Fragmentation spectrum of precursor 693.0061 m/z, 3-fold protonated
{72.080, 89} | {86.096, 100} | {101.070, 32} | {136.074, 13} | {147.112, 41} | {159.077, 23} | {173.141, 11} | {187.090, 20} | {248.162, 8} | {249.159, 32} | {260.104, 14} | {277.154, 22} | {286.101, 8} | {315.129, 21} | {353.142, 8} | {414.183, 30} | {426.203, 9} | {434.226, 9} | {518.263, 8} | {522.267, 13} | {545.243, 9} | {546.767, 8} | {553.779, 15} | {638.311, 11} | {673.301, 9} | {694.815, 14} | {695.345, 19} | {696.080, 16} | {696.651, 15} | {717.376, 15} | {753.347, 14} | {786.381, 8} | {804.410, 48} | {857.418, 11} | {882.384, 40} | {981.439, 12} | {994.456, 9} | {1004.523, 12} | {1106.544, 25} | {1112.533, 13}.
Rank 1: GEQVMQIASESISNDDLLK (confidence 99%)
Precursor error: -3.9 ppm
Explained intensity: 52%
Bonds covered: 9 of 18
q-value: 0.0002
Order not shown by the fragments: G1-Q3, V4-M5, S9-E10, S11-I12, N14-L18
Assignments:
147.112,y(1)+
717.376,y(6)+
804.410,y(7)+
1004.523,y(9)+
315.129,b(3)+
545.243,b(5)+
673.301,b(6)+
786.381,b(7)+
857.418,b(8)+
159.077,a(2)+
260.104,int MQ
72.080,V immonium
86.096,L/I immonium
101.070,Q immonium

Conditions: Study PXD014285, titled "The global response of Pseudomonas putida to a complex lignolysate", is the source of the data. Sample source (organism): Pseudomonas putida KT2440. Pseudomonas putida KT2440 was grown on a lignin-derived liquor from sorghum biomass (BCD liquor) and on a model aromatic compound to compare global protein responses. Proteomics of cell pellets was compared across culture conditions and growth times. Proteolytic enzyme: trypsin. Instrument for these spectra: 6550 iFunnel Q-TOF LC/MS.